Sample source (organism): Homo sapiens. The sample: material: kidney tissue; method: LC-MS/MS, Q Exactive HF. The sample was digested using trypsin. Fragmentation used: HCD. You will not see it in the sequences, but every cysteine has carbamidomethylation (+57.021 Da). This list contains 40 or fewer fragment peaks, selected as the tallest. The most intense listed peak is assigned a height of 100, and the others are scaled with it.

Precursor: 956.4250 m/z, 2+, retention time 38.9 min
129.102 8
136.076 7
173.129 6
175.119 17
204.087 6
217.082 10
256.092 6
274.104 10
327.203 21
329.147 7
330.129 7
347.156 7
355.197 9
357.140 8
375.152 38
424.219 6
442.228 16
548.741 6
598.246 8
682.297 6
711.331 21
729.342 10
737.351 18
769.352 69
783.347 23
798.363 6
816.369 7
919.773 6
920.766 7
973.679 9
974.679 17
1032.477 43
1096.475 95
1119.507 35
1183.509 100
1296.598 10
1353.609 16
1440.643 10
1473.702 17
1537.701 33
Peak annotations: 175.119 (y1), 682.297 (y6), 783.347 (y7), 1096.475 (y10), 548.741 (y10 2+), 1183.509 (y11), 1296.598 (y12), 1353.609 (y13), 1440.643 (y14), 1537.701 (y15), 769.352 (y15 2+), 274.104 (b3), 375.152 (b4), 729.342 (b8), 816.369 (b9), 1032.477 (y10-CH4SO), 1119.507 (y11-CH4SO), 1473.702 (y15-CH4SO), 737.351 (y15-CH4SO 2+), 256.092 (b3-H2O), 357.140 (b4-H2O), 598.246 (b7-H2O), 711.331 (b8-H2O), 798.363 (b9-H2O), 347.156 (a4), 217.082 (internal-DT), 355.197 (internal-PSGL), 442.228 (internal-PSGLS)
What it could be:
- ASDTPSGLSPTDTM(ox)GTAMR - 60%
- ASDTPSGLSPTDTMGTAM(ox)R - 40%
Same sequence; the site is what is uncertain.
Taxon: Homo sapiens
Measured neutral mass: 1910.835 Da